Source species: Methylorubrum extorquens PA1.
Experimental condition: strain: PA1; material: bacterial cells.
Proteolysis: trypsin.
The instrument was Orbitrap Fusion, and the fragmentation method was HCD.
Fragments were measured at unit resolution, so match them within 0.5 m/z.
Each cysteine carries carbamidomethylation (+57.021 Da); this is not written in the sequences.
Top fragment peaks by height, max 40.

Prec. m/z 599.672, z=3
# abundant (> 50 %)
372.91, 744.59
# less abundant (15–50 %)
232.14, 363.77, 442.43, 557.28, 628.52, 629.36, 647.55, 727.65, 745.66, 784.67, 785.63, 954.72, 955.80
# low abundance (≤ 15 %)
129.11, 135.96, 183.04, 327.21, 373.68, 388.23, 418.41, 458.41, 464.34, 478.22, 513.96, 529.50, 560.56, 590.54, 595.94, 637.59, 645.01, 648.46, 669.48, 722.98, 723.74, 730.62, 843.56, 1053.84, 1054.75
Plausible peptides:
1. KVVPGGVFVAVPGTAADGR: 99%
Modified residues: none
Elemental formula: C81H133N23O23
Intensity explained: 60%
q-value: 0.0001
From protein: UDP-N-acetylmuramoyl-L-alanyl-D-glutamate--2,6-diaminopimelate ligase (murE, A0AAX3WGY6)
Organism: Methylorubrum extorquens
Precursor neutral mass: 1795.994 Da
Residues whose order the peaks leave open: K1-V7, T14-A15, A16-D17, G18-R19
Assigned peaks:
- 744.59: y8
- 372.91: y8 2+
- 745.66: y8 isotope
- 232.14: y2
- 784.67: b8
- 954.72: b10
- 647.55: y7
- 955.80: b10 isotope
- 442.43: b9 2+
- 637.59: b7
- 648.46: y7 isotope
- 843.56: y9
- 590.54: y6
- 1053.84: b11
- 418.41: y4
- 478.22: b10 2+